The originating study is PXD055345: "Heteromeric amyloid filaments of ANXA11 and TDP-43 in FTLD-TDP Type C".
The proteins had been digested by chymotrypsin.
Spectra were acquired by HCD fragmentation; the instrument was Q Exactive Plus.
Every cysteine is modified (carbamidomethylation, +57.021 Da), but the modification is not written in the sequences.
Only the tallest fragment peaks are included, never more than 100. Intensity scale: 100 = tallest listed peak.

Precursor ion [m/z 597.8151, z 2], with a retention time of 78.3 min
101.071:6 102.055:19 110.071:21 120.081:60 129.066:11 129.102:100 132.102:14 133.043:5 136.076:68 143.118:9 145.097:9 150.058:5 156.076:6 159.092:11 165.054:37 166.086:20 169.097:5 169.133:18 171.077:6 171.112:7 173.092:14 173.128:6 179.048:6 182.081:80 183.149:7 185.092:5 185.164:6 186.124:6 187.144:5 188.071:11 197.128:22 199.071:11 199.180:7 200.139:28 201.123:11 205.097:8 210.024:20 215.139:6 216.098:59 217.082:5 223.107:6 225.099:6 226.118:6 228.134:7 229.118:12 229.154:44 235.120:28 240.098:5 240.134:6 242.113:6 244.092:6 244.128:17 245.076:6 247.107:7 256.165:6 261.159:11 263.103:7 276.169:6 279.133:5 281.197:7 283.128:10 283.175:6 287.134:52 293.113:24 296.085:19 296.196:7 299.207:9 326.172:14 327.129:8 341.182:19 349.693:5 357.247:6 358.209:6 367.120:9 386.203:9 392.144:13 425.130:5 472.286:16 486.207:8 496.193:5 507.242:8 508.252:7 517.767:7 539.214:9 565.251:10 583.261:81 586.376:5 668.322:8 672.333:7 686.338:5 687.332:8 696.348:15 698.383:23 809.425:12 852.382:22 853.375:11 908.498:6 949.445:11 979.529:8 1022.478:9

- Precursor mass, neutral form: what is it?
  The value is 1193.616 Da, the product of (m/z − 1.00728) and 2.

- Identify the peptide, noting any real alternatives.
  TNAVIIPHSGW [0.99]

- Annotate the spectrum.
  110.071  imm(H)
159.092  imm(W)
199.071  b2-NH3
205.097  y1
216.098  b2
283.128  y5-H2O^2
287.134  b3
358.209  a4
386.203  b4
486.207  y4
565.251  y5-H2O
583.261  y5
696.348  y6
809.425  y7
908.498  y8
979.529  y9

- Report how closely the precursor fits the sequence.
  Calc. m/z 597.8169, error -3.1 ppm.